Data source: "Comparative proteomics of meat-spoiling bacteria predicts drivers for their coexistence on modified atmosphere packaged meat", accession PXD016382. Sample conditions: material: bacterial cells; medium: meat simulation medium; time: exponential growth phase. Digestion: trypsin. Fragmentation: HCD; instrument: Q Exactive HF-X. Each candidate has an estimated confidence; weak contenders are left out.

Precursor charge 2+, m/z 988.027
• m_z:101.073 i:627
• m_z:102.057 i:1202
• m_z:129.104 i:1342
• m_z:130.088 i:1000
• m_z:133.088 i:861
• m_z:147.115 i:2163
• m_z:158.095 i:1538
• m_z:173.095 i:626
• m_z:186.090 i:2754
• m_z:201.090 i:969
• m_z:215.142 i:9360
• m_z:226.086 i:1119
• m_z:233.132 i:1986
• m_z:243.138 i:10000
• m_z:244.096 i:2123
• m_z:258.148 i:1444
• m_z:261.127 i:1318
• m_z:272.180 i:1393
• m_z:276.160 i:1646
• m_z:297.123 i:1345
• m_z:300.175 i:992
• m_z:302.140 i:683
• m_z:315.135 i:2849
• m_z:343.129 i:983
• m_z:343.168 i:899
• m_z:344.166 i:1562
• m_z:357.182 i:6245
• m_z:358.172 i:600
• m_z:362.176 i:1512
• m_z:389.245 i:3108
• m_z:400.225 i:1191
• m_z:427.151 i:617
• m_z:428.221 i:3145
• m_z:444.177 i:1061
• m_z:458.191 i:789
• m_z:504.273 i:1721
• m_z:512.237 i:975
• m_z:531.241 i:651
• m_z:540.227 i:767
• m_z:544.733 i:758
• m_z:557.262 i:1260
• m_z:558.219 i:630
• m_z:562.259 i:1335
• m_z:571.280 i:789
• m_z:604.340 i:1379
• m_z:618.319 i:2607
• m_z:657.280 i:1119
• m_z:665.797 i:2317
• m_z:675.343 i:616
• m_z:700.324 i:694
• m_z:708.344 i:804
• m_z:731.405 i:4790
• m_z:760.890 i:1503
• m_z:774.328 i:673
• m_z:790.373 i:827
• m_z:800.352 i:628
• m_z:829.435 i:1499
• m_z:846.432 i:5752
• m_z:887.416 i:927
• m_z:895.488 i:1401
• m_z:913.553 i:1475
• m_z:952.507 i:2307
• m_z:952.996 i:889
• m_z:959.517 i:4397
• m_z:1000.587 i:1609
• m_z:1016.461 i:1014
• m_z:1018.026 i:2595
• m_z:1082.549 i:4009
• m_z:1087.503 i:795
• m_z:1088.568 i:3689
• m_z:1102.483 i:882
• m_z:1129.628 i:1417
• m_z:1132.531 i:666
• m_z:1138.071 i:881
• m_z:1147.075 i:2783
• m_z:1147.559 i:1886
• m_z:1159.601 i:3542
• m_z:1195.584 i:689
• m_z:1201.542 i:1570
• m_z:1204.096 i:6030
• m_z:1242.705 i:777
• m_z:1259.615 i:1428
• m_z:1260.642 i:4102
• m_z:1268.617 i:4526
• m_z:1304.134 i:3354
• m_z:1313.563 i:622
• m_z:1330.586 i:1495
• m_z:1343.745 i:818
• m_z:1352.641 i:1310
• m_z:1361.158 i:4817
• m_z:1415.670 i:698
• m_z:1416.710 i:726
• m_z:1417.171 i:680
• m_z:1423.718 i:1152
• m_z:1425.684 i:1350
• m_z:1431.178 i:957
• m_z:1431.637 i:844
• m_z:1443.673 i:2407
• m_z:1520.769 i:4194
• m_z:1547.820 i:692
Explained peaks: imm(Q) = 101.07, imm(E) = 102.06, y1-H2O = 129.10, y1-NH3 = 130.09, y1 = 147.12, a2 = 272.18, b2 = 300.18, y6 = 604.34, y16-H2O^2 = 829.44, b7 = 846.43, y9 = 913.55, y10 = 1000.59, y11 = 1129.63, y12 = 1242.71, y13 = 1343.75, y15 = 1547.82
Putative peptide: WLQGM[Oxidation]TLESPVISADALK
How sure: highly likely, 90%
Chemical formula: C88H143N21O28S | Theoretical neutral mass: 1974.0132 Da | Cleavages seen: 9 of 17 | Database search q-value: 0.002 | Taxon: Carnobacterium divergens | Order taken from the database: W1-L2, G4-M5, P10-I12, S13-L17